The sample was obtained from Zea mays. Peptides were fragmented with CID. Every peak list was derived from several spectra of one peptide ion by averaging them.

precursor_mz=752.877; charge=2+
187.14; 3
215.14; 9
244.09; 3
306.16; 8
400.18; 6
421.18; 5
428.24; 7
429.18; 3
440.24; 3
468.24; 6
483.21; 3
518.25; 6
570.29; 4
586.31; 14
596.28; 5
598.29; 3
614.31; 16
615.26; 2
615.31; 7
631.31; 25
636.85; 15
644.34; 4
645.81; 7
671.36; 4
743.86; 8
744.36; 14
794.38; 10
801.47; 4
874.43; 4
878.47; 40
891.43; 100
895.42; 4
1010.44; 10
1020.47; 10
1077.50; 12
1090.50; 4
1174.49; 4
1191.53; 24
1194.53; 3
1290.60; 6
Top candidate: TLVNGEPYPLDMR
Confidence in the match: firm, 99%
Modifications: none
Calculated monoisotopic mass: 1503.7392 Da
Intensity explained: 71%
Ion assignments: 187.14 a2 | 215.14 b2 | 306.16 y2 | 400.18 int. VNGE | 421.18 y3 | 428.24 b4 | 468.24 b5-NH3 | 586.31 a6 | 614.31 b6 | 615.31 b6+i | 631.31 y5 | 645.81 y11^2 | 743.86 precursor-H2O^2 | 744.36 precursor-NH3^2 | 794.38 y6 | 874.43 b8 | 891.43 y7 | 1020.47 y8 | 1077.50 y9 | 1174.49 y10-NH3 | 1191.53 y10 | 1290.60 y11